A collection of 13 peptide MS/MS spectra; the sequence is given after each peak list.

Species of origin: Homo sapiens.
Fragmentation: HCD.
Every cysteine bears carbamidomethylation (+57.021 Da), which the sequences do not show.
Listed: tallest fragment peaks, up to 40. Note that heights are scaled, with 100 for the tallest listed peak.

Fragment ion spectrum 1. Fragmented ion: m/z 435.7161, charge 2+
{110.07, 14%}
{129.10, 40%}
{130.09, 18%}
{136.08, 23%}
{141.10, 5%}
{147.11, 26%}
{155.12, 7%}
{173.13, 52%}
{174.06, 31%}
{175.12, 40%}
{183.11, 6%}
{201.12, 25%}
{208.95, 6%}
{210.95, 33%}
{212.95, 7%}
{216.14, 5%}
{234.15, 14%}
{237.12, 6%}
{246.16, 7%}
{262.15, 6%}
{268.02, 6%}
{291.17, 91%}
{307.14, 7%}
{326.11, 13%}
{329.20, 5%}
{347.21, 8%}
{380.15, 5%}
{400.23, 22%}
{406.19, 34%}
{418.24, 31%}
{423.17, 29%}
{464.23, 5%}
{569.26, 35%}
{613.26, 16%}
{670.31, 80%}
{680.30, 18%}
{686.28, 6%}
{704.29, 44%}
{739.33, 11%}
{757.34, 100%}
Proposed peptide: ISTYDGSK [0.99]
Protein: Insulin-like growth factor-binding protein 1 (IGFBP1, P08833)
Peaks accounted for: y1-H2O (129.10); y1-NH3 (130.09); imm Y (136.08); y1 (147.11); a2 (173.13); b2-H2O (183.11); b2 (201.12); y2-H2O (216.14); y2 (234.15); y3 (291.17); internal-TYD (380.15); y4 (406.19); y5 (569.26); y6 (670.31); y7-H2O (739.33); y7 (757.34)

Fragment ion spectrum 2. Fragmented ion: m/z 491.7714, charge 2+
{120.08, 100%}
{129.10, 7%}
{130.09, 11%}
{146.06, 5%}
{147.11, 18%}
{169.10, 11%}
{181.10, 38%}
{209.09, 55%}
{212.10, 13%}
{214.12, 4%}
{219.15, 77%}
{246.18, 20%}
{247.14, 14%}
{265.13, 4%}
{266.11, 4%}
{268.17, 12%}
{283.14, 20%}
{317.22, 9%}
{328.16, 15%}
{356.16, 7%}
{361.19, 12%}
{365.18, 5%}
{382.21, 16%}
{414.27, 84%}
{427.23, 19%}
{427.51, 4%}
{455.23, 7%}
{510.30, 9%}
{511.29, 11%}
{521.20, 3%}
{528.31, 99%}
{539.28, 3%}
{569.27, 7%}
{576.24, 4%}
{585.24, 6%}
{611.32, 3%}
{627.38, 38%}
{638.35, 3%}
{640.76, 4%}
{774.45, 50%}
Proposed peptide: [-17.0265]-QPFVNPAVK [0.99]
Protein: Uncharacterized protein C1orf87 (C1orf87, Q8N0U7)
Peaks accounted for: imm F (120.08); y1-H2O (129.10); y1-NH3 (130.09); y1 (147.11); internal-PA (169.10); a2 (181.10); b2 (209.09); internal-NP (212.10); internal-VN (214.12); internal-FV-CO (219.15); y2 (246.18); internal-FV (247.14); internal-PAV (268.17); internal-NPA (283.14); y3 (317.22); a3 (328.16); b3 (356.16); internal-FVN (361.19); internal-VNPA (382.21); y4 (414.27); a4 (427.23); b4 (455.23); y5-NH3 (511.29); y5 (528.31); b5 (569.27); y6 (627.38); y7 (774.45)

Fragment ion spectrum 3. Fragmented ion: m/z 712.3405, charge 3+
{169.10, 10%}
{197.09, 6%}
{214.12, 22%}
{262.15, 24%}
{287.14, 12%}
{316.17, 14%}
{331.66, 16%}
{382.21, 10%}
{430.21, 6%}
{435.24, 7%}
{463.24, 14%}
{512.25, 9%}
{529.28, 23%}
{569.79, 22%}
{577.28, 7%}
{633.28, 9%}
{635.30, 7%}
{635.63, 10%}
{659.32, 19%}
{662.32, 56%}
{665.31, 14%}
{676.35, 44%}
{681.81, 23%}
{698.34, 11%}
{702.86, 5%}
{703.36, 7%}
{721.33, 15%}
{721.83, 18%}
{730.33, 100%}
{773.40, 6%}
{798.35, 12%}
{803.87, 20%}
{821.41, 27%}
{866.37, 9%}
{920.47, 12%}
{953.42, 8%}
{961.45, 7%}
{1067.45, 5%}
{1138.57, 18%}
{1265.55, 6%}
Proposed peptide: VNPAFFPPPTNSGM[+15.9949]PTSDSR [0.99]
Protein: Cleavage and polyadenylation specificity factor subunit 6 (CPSF6, Q16630)
Peaks accounted for: internal-PA (169.10); b2-NH3 (197.09); b2 (214.12); y2 (262.15); internal-PAF (316.17); y6++ (331.66); b4 (382.21); internal-NPAF (430.21); internal-PAFF (463.24); b5-NH3 (512.25); b5 (529.28); y12++ (633.28); b6-NH3 (659.32); y6 (662.32); b6 (676.35); y13++ (681.81); y14-CH4SO++ (698.34); y14-H2O++ (721.33); y14-NH3++ (721.83); y14++ (730.33); b7 (773.40); y15++ (803.87); y8 (866.37); y18++ (961.45); y10 (1067.45); y12 (1265.55)

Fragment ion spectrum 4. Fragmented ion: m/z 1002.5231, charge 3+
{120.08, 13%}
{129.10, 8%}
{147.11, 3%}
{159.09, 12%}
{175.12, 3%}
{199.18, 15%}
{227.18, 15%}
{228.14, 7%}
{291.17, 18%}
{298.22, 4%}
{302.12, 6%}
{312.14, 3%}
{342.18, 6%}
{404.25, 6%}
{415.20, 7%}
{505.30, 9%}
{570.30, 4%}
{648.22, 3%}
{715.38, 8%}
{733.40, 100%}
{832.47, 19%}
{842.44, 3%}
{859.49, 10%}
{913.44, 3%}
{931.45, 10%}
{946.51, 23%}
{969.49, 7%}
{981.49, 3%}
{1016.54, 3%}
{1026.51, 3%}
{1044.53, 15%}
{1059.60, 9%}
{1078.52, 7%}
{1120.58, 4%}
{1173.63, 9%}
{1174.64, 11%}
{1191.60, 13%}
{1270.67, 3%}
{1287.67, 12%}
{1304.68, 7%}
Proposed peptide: LLASGASDSEIFIWDLNNLNVPMTLGSK [0.99]
Protein: Protein transport protein Sec31B (SEC31B, Q9NQW1)
Peaks accounted for: imm F (120.08); y1-H2O (129.10); y1 (147.11); imm W (159.09); a2 (199.18); b2 (227.18); internal-LN (228.14); y3 (291.17); b3 (298.22); internal-WD (302.12); internal-LNN (342.18); y4 (404.25); internal-IWD (415.20); y5 (505.30); y7-H2O (715.38); y7 (733.40); y8 (832.47); y15-H2O++ (842.44); b10-H2O (913.44); b10 (931.45); y9 (946.51); b11-H2O (1026.51); b11 (1044.53); y10 (1059.60); y11 (1173.63); b12 (1191.60); y12-NH3 (1270.67); y12 (1287.67); b13 (1304.68)

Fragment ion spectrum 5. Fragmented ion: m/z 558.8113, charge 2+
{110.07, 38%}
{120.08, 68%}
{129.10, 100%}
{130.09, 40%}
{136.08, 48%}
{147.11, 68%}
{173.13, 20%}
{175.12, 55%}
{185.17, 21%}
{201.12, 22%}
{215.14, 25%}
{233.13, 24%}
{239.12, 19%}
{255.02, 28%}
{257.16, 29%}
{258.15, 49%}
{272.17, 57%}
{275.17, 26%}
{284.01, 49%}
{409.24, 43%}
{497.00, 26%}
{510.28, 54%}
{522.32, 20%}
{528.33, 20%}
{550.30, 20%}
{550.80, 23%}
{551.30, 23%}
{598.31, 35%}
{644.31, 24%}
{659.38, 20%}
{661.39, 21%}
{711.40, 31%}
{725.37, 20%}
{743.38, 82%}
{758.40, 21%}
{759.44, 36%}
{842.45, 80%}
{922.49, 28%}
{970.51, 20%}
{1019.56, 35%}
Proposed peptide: PPYNATVVQK [0.99]
Protein: Glutamyl-tRNA(Gln) amidotransferase subunit A, mitochondrial (QRSL1, Q9H0R6)
Peaks accounted for: y1-H2O (129.10); y1-NH3 (130.09); imm Y (136.08); y1 (147.11); internal-TV-CO (173.13); internal-TV (201.12); y2-H2O (257.16); y2-NH3 (258.15); y2 (275.17); y9++ (510.28); prec-NH3++ (550.30); b6 (644.31); b7-H2O (725.37); b7 (743.38); y7 (759.44); b8 (842.45); b9 (970.51); y9 (1019.56)

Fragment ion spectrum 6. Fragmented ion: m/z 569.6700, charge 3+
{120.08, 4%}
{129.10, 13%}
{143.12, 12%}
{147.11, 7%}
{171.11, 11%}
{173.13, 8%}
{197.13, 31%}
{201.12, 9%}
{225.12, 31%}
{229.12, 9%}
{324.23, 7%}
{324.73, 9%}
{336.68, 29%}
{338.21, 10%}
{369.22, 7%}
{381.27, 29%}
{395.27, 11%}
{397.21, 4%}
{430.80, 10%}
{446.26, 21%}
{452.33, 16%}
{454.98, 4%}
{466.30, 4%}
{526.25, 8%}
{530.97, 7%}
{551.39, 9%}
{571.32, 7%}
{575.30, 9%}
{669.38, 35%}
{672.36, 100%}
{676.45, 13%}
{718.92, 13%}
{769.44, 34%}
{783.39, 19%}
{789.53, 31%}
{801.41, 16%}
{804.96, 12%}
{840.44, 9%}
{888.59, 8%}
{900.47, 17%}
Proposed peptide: [+42.0106]-TVIKPLLVEPEGLEK [0.90]
Protein: Alpha-2-macroglobulin (A2M, P01023)
Peaks accounted for: y1-H2O (129.10); internal-GL-CO (143.12); y1 (147.11); internal-GL (171.11); internal-VE-CO (201.12); b2-H2O (225.12); internal-VE (229.12); internal-PLL (324.23); y6++ (336.68); b3-H2O (338.21); b7-H2O++ (395.27); internal-PEGL (397.21); y4 (446.26); internal-IKPL (452.33); b4-H2O (466.30); internal-PEGLE (526.25); y5 (575.30); y6 (672.36); b6-H2O (676.45); y7-H2O (783.39); b7-H2O (789.53); y7 (801.41); b8-H2O (888.59); y8 (900.47)

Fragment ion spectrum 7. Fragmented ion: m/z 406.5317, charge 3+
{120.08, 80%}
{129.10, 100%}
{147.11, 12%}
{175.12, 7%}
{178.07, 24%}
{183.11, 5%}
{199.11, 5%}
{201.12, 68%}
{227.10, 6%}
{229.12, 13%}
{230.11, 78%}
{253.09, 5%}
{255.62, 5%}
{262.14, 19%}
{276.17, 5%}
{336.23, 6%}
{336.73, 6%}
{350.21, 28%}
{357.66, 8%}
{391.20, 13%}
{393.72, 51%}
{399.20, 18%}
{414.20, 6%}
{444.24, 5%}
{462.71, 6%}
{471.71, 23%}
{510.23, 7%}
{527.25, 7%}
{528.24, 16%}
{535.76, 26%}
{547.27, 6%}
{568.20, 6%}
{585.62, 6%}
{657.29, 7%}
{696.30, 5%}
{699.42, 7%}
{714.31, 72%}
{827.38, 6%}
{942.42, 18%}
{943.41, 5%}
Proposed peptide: M[+15.9949]KDKNWHDK [0.90]
Protein: Apolipoprotein L1 (APOL1, O14791)
Peaks accounted for: y1-H2O (129.10); y1 (147.11); y2 (262.14); y3 (399.20); y7 (942.42)

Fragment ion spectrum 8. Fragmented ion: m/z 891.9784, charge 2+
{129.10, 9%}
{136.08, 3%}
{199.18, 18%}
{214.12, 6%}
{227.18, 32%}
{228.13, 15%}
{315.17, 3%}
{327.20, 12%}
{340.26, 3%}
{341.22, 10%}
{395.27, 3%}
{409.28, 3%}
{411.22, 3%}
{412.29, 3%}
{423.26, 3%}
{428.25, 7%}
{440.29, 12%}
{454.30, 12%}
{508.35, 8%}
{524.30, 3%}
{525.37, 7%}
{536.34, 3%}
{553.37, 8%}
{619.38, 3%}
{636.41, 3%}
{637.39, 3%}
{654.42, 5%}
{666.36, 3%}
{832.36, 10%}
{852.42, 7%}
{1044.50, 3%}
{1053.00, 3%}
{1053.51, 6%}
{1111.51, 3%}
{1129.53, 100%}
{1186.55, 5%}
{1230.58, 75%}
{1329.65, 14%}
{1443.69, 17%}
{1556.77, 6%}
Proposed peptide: LLLNVTPTVRPDADQM [0.90]
Protein: SCY1-like protein 2 (SCYL2, Q6P3W7)
Peaks accounted for: a2 (199.18); internal-NV (214.12); b2 (227.18); internal-LN (228.13); internal-NVT (315.17); internal-LNV (327.20); b3 (340.26); internal-LLN (341.22); internal-LNVT (428.25); internal-LLNV (440.29); b4 (454.30); a5 (525.37); b5-NH3 (536.34); b5 (553.37); b6-H2O (636.41); b6-NH3 (637.39); b6 (654.42); internal-PTVRPD (666.36); y7 (832.36); y10-H2O (1111.51); y10 (1129.53); y11 (1230.58); y12 (1329.65); y13 (1443.69); y14 (1556.77)

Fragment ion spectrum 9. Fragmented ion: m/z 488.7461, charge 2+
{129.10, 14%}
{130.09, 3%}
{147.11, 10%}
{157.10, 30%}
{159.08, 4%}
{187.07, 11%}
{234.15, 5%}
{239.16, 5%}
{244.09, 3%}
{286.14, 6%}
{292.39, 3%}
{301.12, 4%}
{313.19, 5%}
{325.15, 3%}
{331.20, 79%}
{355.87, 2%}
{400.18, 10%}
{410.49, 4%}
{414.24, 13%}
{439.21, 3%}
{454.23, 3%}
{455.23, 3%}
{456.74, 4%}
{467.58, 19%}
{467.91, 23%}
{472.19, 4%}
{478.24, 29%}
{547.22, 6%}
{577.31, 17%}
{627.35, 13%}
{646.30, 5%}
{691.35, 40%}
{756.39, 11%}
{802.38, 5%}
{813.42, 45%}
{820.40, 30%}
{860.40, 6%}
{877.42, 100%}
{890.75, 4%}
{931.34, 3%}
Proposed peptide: VGENVM[+15.9949]PSK [0.99]
Protein: Alpha-1,3-mannosyl-glycoprotein 4-beta-N-acetylglucosaminyltransferase C (MGAT4C, Q9UBM8)
Peaks accounted for: a2 (129.10); y1-NH3 (130.09); y1 (147.11); b2 (157.10); internal-GE-CO (159.08); internal-GE (187.07); y2 (234.15); internal-EN (244.09); b3 (286.14); internal-GEN (301.12); y3-H2O (313.19); y3 (331.20); b4 (400.18); y4-CH4SO (414.24); y8++ (439.21); prec-CH4SO++ (456.74); y4 (478.24); y5 (577.31); y6-CH4SO (627.35); b6 (646.30); y6 (691.35); y7-CH4SO (756.39); y7-H2O (802.38); y8-CH4SO (813.42); y7 (820.40); y8-NH3 (860.40); y8 (877.42)

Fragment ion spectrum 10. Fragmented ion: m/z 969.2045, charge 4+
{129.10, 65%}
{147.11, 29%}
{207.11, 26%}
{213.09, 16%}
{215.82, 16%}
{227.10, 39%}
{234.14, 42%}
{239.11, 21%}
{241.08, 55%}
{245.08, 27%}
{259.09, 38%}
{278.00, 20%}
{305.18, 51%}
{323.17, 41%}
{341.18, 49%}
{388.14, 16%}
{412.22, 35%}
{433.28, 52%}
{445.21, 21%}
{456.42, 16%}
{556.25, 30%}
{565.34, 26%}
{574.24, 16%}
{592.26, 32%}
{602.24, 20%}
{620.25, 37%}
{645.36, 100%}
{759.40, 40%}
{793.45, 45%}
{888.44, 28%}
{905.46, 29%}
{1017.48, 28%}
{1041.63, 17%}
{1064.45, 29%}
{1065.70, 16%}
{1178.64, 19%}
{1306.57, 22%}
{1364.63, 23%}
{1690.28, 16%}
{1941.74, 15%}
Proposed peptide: SFM[+15.9949]THPEFAIEEELPRTPLLDEEEEENPDKASK [0.90]
Protein: Plasma membrane calcium-transporting ATPase 4 (ATP2B4, P23634)
Peaks accounted for: y1-H2O (129.10); y1 (147.11); a2 (207.11); internal-PD (213.09); internal-PE (227.10); y2 (234.14); internal-TH (239.11); internal-EE-H2O (241.08); internal-DE (245.08); internal-EE (259.09); y3 (305.18); internal-PDK (341.18); internal-EEE (388.14); internal-PDKA (412.22); y4 (433.28); internal-PEFA (445.21); b5-CH4SO (556.25); internal-PRTPL (565.34); a5 (592.26); b5-H2O (602.24); b5 (620.25); y6 (645.36); y7 (759.40); y8 (888.44); y9 (1017.48); b9 (1064.45); b11 (1306.57); b23++ (1364.63)

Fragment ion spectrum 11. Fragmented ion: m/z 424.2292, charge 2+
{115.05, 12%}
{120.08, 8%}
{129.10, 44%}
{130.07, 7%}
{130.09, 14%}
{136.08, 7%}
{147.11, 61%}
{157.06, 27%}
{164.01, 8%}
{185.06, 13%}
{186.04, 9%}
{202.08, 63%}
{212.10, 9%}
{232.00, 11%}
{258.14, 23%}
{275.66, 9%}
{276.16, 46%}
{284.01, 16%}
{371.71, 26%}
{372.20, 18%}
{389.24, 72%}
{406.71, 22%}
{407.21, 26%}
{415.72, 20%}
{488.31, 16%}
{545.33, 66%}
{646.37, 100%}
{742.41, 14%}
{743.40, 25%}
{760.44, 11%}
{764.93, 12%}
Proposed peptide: SNTGVLEK [0.99]
Protein: Uncharacterized protein C1orf87 (C1orf87, Q8N0U7)
Peaks accounted for: y1-H2O (129.10); y1-NH3 (130.09); y1 (147.11); b2-NH3 (185.06); b2 (202.08); y2-H2O (258.14); y2 (276.16); y7-H2O++ (371.71); y7-NH3++ (372.20); y3 (389.24); prec-NH3++ (415.72); y4 (488.31); y5 (545.33); y6 (646.37); y7-H2O (742.41); y7-NH3 (743.40)

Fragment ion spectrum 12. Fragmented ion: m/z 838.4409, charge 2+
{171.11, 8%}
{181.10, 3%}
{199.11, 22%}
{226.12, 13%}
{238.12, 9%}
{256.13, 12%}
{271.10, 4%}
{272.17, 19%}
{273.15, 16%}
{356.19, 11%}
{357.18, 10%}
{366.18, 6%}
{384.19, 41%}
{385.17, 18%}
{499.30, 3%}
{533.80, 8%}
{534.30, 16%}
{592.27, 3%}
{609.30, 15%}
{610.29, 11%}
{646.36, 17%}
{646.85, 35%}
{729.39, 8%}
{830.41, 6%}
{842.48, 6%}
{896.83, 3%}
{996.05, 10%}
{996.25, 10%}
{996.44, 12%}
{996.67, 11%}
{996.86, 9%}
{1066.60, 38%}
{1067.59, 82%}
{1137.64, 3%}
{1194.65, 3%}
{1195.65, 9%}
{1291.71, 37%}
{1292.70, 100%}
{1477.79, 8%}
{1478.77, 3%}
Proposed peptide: PTGQPGAPQLTQ[+0.9840]NIPR [0.95]
Protein: Zinc finger protein 488 (ZNF488, Q96MN9)
Peaks accounted for: a2 (171.11); b2-H2O (181.10); b2 (199.11); internal-QP (226.12); b3-H2O (238.12); b3 (256.13); y2 (272.17); a4 (356.19); internal-Q[+0.9840]NI (357.18); b4-H2O (366.18); b4 (384.19); y4 (499.30); y9++ (534.30); b7-NH3 (592.27); b7 (609.30); y12++ (646.85); y6 (729.39); y7 (842.48); y9 (1067.59); y11 (1195.65); y12 (1292.70); y14 (1477.79)

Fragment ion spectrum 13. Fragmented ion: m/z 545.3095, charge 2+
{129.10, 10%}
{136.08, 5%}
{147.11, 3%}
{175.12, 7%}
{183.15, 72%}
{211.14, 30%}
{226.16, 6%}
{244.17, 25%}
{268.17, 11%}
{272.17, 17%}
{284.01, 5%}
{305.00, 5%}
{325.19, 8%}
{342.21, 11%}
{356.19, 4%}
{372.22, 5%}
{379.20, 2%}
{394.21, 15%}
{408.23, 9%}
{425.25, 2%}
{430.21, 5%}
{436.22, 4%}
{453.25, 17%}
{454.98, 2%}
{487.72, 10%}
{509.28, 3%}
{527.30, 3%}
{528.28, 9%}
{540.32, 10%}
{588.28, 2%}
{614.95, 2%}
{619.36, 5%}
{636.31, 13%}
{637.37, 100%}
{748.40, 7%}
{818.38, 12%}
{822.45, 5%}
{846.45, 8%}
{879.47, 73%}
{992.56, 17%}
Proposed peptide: PLGGQPPAGAPK [0.99]
Protein: A-kinase anchor protein 17A (AKAP17A, Q02040)
Peaks accounted for: y1-H2O (129.10); y1 (147.11); a2 (183.15); b2 (211.14); y2-H2O (226.16); y2 (244.17); b3 (268.17); b4 (325.19); internal-LGGQ (356.19); y4 (372.22); internal-QPPA (394.21); a5 (425.25); b5-NH3 (436.22); b5 (453.25); y6 (540.32); y7 (637.37); y8-NH3 (748.40); y9 (822.45); b10 (846.45); y10 (879.47); y11 (992.56)